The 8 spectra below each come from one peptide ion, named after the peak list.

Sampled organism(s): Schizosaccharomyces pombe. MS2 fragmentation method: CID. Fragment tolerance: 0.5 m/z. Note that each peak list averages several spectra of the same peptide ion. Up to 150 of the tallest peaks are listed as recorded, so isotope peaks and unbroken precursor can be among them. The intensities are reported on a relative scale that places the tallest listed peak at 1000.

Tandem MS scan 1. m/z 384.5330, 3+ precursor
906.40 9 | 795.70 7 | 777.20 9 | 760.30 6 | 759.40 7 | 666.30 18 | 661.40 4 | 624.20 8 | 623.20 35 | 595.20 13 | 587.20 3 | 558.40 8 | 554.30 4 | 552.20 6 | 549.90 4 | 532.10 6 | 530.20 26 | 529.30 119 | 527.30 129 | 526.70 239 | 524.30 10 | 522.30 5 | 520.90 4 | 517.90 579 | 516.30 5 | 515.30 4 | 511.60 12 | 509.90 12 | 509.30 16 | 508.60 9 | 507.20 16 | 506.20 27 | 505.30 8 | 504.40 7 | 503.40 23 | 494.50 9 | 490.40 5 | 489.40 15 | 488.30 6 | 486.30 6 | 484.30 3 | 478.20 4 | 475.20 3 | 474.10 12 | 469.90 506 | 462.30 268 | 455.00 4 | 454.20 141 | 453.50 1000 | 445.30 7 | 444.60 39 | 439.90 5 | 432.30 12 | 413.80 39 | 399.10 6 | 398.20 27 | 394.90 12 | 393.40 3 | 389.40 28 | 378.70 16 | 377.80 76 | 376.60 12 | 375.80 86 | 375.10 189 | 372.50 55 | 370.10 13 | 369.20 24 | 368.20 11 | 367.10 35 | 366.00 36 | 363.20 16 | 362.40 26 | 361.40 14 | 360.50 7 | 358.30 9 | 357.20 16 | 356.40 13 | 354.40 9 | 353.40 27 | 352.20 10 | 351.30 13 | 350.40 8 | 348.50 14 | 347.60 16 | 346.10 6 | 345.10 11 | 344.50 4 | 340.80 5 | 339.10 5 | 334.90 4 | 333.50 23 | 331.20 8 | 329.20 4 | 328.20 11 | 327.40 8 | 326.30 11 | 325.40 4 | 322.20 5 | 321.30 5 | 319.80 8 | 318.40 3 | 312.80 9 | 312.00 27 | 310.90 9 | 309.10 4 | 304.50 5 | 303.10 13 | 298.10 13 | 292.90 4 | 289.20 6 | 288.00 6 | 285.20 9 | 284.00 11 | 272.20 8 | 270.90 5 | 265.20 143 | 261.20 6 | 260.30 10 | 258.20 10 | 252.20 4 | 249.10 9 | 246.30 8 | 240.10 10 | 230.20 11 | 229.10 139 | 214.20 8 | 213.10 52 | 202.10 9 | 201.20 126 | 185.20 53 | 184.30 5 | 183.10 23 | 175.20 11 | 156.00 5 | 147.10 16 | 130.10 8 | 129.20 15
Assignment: VEQEHPWVK, firm, 99%
Explained intensity: 36%
Labelled peaks:
- y4, 529.30
- y4++, 265.20
- y6++, 398.20
- y7++, 462.30
- y8++, 526.70
- b2, 229.10
- b5, 623.20
- b5++, 312.00
- b7++, 454.20
- b8++, 503.40
- y8-H2O++, 517.90
- a2, 201.20
- y4 isotope, 530.20
- b5 isotope, 624.20

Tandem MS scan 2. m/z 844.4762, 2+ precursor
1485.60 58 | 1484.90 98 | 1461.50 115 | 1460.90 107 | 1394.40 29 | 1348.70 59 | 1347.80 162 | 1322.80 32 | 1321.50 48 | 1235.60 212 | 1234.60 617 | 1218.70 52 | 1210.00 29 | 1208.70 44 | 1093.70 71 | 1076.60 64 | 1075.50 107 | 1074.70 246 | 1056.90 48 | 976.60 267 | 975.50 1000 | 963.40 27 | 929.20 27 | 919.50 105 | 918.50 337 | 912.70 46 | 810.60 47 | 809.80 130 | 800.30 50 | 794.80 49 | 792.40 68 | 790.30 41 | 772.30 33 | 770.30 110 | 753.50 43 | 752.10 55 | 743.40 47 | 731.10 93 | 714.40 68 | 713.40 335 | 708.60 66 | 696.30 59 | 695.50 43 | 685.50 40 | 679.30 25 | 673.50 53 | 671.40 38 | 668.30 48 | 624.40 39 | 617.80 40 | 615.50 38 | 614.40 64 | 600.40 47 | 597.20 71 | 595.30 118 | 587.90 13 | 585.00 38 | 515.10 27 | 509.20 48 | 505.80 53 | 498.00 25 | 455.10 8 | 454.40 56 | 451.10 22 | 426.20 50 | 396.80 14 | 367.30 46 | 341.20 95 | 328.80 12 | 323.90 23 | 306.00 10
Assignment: VQLIC[Carbamidomethyl]VGPIIDLYGK, firm, 99%
Explained intensity: 74%
Labelled peaks:
- y3, 367.30
- y5, 595.30
- y6, 708.60
- y8, 918.50
- y9, 975.50
- y10, 1074.70
- y11, 1234.60
- y12, 1347.80
- y13, 1460.90
- y13++, 731.10
- b3, 341.20
- b4, 454.40
- b5, 614.40
- b6, 713.40
- b7, 770.30
- b10, 1093.70
- b11, 1208.70
- b13, 1484.90
- b5-NH3, 597.20
- b6-H2O, 695.50
- b6-NH3, 696.30
- b7-NH3, 753.50
- a4, 426.20
- a6, 685.50
- b6 isotope, 714.40
- y8 isotope, 919.50
- y9 isotope, 976.60
- y10 isotope, 1075.50
- y11 isotope, 1235.60
- y12 isotope, 1348.70

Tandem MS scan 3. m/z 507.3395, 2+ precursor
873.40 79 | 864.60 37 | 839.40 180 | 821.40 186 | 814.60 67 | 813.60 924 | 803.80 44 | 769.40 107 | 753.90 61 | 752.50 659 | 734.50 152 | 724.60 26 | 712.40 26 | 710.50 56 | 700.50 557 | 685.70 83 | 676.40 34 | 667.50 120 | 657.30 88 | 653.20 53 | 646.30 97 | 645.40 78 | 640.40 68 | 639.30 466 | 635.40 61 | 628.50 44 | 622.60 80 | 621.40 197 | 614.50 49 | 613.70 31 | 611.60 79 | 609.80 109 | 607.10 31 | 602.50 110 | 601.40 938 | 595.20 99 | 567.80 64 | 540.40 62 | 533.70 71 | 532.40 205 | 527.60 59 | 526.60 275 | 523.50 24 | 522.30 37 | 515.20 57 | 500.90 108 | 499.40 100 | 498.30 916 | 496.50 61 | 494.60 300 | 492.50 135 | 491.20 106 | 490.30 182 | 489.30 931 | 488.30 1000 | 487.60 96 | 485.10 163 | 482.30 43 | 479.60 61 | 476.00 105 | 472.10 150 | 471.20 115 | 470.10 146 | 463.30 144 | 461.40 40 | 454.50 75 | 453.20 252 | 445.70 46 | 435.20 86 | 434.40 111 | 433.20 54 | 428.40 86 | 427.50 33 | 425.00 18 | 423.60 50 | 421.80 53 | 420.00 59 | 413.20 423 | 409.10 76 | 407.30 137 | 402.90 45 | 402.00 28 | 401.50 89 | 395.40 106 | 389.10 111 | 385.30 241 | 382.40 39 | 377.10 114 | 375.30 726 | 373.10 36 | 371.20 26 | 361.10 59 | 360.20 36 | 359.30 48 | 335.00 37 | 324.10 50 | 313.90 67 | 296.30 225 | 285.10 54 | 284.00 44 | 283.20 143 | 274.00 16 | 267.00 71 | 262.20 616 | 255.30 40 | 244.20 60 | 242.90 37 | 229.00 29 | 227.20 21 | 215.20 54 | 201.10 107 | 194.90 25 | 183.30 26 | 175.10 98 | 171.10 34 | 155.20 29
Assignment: VTLVLLISR, firm, 99%
Explained intensity: 51%
Labelled peaks:
- y1, 175.10
- y2, 262.20
- y3, 375.30
- y4, 488.30
- y5, 601.40
- y6, 700.50
- y7, 813.60
- y7++, 407.30
- b2, 201.10
- b4, 413.20
- b6, 639.30
- b7, 752.50
- b8, 839.40
- b3-H2O, 296.30
- b6-H2O, 621.40
- b7-H2O, 734.50
- p-H2O++, 498.30
- y5 isotope, 602.50
- b6-H2O isotope, 622.60
- b6 isotope, 640.40
- y7 isotope, 814.60

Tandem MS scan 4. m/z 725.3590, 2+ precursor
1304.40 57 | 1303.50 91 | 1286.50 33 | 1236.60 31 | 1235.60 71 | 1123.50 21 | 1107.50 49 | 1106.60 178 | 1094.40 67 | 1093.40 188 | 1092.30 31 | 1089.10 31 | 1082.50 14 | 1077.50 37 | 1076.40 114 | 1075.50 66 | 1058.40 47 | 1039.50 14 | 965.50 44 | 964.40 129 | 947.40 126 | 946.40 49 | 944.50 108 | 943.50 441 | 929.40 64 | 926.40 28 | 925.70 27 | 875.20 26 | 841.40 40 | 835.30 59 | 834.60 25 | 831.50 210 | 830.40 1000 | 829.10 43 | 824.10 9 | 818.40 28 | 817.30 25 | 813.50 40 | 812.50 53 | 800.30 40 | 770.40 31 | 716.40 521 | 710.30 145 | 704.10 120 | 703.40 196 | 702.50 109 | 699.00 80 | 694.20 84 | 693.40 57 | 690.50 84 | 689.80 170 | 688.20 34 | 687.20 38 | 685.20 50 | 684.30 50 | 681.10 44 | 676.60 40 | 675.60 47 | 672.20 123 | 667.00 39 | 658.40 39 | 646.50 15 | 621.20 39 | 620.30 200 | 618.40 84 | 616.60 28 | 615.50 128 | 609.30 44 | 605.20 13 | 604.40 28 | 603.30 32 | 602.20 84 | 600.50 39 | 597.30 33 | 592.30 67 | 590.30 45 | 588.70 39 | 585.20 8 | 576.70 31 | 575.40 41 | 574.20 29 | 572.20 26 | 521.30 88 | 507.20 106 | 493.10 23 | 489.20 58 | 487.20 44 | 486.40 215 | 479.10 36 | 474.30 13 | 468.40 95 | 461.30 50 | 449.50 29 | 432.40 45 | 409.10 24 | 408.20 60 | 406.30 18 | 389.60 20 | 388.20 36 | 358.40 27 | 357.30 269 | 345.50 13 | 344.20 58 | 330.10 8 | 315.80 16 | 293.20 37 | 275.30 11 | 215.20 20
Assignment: VDEYITNEEPLK, firm, 99%
Explained intensity: 65%
Labelled peaks:
- y3, 357.30
- y4, 486.40
- y5, 615.50
- y7, 830.40
- y8, 943.50
- y9, 1106.60
- y10, 1235.60
- y10++, 618.40
- b2, 215.20
- b3, 344.20
- b4, 507.20
- b5, 620.30
- b7, 835.30
- b8, 964.40
- b9, 1093.40
- b11, 1303.50
- y5-H2O, 597.30
- y7-H2O, 812.50
- b4-H2O, 489.20
- b5-H2O, 602.20
- b6-H2O, 703.40
- b7-H2O, 817.30
- b7-NH3, 818.40
- b8-H2O, 946.40
- b8-NH3, 947.40
- b9-H2O, 1075.50
- b9-NH3, 1076.40
- b11-NH3, 1286.50
- a5, 592.30
- p-H2O++, 716.40
- y3 isotope, 358.40
- y4 isotope, 487.20
- y5 isotope, 616.60
- b5 isotope, 621.20
- y7 isotope, 831.50
- y8 isotope, 944.50
- b8 isotope, 965.50
- b9-NH3 isotope, 1077.50
- b9 isotope, 1094.40
- y9 isotope, 1107.50
- y10 isotope, 1236.60
- b11 isotope, 1304.40

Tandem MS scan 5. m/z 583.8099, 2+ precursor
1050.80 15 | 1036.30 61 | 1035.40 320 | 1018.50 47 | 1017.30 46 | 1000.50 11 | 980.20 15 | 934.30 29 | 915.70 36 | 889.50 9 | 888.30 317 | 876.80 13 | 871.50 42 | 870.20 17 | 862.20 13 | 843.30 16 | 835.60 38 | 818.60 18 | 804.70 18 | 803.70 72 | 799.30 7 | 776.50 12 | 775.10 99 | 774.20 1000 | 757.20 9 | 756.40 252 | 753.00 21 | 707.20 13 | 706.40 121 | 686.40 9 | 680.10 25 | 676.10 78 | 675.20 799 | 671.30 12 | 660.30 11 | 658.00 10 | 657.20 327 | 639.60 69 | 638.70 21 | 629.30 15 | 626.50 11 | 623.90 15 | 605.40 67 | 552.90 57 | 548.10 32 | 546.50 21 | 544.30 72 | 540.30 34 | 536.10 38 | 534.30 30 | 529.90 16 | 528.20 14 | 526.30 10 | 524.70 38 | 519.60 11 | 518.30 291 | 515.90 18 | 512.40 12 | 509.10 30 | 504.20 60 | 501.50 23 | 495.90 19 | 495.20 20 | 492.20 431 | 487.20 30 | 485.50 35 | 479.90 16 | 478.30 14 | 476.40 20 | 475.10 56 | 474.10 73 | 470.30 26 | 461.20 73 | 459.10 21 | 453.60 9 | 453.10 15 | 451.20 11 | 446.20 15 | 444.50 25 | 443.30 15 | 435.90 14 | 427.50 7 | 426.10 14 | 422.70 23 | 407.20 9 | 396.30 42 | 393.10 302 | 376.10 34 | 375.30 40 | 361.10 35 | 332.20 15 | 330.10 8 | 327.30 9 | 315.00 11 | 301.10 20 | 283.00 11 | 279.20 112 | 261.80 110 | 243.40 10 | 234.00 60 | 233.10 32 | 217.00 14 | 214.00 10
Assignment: TMVETIVNFI, firm, 99%
Explained intensity: 68%
Labelled peaks:
- y2, 279.20
- y3, 393.10
- y4, 492.20
- y5, 605.40
- y6, 706.40
- y8, 934.30
- b2, 233.10
- b4, 461.20
- b6, 675.20
- b7, 774.20
- b8, 888.30
- b9, 1035.40
- y4-H2O, 474.10
- b5-H2O, 544.30
- b6-H2O, 657.20
- b7-H2O, 756.40
- b9-H2O, 1017.30
- b9-NH3, 1018.50
- b6 isotope, 676.10
- b7 isotope, 775.10
- b9 isotope, 1036.30

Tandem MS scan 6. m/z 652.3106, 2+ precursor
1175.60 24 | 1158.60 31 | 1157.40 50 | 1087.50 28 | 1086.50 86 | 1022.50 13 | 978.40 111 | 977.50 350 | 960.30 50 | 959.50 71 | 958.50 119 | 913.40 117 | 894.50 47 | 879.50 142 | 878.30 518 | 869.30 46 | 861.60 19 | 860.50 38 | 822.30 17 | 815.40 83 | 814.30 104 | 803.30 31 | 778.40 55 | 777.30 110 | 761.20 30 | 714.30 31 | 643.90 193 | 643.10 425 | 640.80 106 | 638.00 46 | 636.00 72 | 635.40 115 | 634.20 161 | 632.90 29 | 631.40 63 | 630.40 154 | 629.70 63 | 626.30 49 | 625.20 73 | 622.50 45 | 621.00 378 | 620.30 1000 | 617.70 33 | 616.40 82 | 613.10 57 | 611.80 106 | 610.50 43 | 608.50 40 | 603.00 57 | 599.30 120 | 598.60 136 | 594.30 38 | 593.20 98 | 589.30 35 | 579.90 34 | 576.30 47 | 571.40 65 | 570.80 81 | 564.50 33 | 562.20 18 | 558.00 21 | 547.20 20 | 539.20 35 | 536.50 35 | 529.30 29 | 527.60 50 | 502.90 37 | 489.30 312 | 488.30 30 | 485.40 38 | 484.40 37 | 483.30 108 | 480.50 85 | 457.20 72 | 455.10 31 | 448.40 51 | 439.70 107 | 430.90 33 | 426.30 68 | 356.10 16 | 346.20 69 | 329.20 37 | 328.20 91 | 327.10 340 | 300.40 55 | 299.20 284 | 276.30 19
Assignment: YYVTM[Oxidation]FHQAK, firm, 99%
Explained intensity: 41%
Labelled peaks:
- y3, 346.20
- y4, 483.30
- y5, 630.40
- y6, 777.30
- y7, 878.30
- y7++, 439.70
- y8, 977.50
- y8++, 489.30
- b2, 327.10
- b3, 426.30
- b7, 958.50
- b8, 1086.50
- b9, 1157.40
- y7-H2O, 860.50
- b6-H2O, 803.30
- a2, 299.20
- p-H2O++, 643.10
- y4 isotope, 484.40
- y5 isotope, 631.40
- y6 isotope, 778.40
- y7-H2O isotope, 861.60
- y8 isotope, 978.40
- b8 isotope, 1087.50
- b9 isotope, 1158.60

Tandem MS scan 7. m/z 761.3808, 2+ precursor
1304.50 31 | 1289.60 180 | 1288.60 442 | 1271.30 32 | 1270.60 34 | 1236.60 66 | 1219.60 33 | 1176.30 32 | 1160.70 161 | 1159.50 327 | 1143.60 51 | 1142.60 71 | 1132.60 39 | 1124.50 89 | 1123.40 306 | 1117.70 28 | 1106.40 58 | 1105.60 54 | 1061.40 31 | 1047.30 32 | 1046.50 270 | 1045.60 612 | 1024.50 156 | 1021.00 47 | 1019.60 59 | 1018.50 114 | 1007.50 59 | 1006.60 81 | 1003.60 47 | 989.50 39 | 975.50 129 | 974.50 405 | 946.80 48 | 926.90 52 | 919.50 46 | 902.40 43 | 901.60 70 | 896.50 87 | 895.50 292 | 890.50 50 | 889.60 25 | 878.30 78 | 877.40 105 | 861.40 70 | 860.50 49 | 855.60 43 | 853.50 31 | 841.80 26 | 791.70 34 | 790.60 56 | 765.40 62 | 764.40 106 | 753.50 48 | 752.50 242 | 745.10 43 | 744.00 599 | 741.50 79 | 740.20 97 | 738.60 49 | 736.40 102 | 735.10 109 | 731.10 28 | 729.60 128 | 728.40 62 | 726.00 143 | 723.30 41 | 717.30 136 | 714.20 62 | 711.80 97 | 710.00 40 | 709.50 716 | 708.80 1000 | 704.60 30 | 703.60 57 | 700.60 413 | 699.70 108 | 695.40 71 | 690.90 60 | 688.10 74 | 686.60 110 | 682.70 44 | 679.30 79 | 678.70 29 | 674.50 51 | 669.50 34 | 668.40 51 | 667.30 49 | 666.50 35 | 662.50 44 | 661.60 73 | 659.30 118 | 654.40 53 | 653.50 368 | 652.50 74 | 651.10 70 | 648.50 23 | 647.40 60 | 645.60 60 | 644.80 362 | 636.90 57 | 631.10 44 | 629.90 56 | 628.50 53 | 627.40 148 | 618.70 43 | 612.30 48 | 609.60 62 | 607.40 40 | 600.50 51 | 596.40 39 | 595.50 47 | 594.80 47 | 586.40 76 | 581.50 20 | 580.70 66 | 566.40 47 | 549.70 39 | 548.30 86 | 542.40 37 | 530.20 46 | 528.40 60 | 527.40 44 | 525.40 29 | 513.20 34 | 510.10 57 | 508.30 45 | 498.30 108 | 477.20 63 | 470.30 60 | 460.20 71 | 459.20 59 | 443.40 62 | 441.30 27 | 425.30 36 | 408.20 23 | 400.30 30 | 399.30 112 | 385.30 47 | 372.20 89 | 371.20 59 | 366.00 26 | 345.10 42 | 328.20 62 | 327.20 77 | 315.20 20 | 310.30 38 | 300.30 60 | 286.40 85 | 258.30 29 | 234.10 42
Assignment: VGEIVEHPLANEQS, firm, 99%
Explained intensity: 46%
Labelled peaks:
- y2, 234.10
- y4, 477.20
- y5, 548.30
- y8, 895.50
- y9, 1024.50
- y10, 1123.40
- y11, 1236.60
- y13++, 711.80
- b4, 399.30
- b5, 498.30
- b6, 627.40
- b7, 764.40
- b8, 861.40
- b9, 974.50
- b10, 1045.60
- b11, 1159.50
- b12, 1288.60
- b12++, 644.80
- b13++, 708.80
- y4-H2O, 459.20
- y4-NH3, 460.20
- y5-H2O, 530.20
- y8-H2O, 877.40
- y10-H2O, 1105.60
- y11-NH3, 1219.60
- b11-NH3, 1142.60
- a5, 470.30
- a7, 736.40
- p-H2O++, 752.50
- b4 isotope, 400.30
- b6 isotope, 628.50
- b7 isotope, 765.40
- y8 isotope, 896.50
- b9 isotope, 975.50
- b10 isotope, 1046.50
- y10 isotope, 1124.50
- b11-NH3 isotope, 1143.60
- b11 isotope, 1160.70
- b12 isotope, 1289.60

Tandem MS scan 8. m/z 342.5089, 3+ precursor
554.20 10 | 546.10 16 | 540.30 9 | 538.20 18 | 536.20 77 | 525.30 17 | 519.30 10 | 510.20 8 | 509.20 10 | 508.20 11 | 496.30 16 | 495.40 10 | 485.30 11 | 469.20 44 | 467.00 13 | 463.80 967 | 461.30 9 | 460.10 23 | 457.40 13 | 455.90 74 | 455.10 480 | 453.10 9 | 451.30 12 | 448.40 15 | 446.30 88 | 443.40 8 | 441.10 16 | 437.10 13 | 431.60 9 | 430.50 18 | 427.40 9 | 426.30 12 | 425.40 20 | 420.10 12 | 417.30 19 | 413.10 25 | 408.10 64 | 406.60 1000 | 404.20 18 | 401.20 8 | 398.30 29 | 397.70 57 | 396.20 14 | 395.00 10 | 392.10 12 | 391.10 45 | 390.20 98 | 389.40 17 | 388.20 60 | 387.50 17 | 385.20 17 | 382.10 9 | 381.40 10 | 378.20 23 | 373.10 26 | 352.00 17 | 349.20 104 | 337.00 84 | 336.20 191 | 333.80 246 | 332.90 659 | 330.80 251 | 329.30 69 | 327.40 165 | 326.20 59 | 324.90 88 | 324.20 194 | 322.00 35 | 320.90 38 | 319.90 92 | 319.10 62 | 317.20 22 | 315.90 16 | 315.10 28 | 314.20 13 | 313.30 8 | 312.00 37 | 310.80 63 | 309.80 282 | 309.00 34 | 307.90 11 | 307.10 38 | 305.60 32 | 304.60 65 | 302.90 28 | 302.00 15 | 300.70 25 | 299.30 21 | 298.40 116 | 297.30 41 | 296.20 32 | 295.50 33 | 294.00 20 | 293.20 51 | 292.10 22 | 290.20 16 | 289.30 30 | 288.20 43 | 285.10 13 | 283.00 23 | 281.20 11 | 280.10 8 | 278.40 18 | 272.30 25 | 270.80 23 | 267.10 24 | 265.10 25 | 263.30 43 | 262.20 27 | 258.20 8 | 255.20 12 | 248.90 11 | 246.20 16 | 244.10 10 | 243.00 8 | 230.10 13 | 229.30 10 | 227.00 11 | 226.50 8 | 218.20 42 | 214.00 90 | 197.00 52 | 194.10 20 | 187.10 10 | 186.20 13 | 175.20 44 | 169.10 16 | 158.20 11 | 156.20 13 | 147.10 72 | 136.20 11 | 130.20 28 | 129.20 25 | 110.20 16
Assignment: VNDTAHAAAR, firm, 99%
Explained intensity: 34%
Labelled peaks:
- y1, 175.20
- y3, 317.20
- y4, 388.20
- y7++, 349.20
- y8++, 406.60
- y9++, 463.80
- y9+++, 309.80
- b2, 214.00
- b6++, 319.90
- y4 isotope, 389.40